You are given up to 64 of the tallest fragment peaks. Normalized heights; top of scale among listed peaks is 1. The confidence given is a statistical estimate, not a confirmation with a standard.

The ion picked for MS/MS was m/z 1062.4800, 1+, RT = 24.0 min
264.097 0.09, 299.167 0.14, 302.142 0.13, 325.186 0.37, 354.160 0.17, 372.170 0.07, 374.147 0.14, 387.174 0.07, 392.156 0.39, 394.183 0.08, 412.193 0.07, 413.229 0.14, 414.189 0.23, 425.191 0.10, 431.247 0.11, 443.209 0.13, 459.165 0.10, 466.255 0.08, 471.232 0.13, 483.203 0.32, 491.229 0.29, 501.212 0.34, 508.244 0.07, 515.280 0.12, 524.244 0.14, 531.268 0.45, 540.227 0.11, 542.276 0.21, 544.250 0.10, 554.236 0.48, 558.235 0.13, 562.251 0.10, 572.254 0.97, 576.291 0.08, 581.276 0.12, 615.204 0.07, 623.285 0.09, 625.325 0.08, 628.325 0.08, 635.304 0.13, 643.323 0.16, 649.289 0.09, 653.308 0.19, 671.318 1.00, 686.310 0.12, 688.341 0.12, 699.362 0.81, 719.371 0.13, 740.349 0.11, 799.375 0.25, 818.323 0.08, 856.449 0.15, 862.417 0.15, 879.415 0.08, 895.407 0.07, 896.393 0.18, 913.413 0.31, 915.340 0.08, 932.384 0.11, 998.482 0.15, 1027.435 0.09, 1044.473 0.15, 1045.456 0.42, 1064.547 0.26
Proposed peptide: EELEAVQNM
How sure: very strong
Elemental formula: C43H71N11O18S; Precursor error: +2.6 ppm; Bonds covered: 6 of 8; Precursor neutral mass: 1061.473 Da
Interpreted peaks: 264.097 -> y2 | 299.167 -> AVQ internal | 372.170 -> b3 | 374.147 -> y3-H2O | 392.156 -> y3 | 413.229 -> LEAV internal | 443.209 -> ELEA internal | 483.203 -> b4-H2O | 491.229 -> y4 | 501.212 -> b4 | 544.250 -> a5 | 554.236 -> b5-H2O | 562.251 -> y5 | 572.254 -> b5 | 643.323 -> a6 | 653.308 -> b6-H2O | 671.318 -> b6 | 799.375 -> b7 | 895.407 -> b8-H2O | 896.393 -> b8-NH3 | 913.413 -> b8 | 1044.473 -> p-H2O | 1045.456 -> p-NH3

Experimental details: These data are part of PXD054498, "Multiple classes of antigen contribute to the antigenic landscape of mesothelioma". Sample organism: Homo sapiens. Experimental condition: material: pleural effusion cells; clinical group: epithelioid malignant pleural mesothelioma; extract: HLA class I peptides (W6/32 immunoprecipitation). The analysis was done without digesting the sample with a protease. The measurements were made on Bruker Daltonics timsTOF series.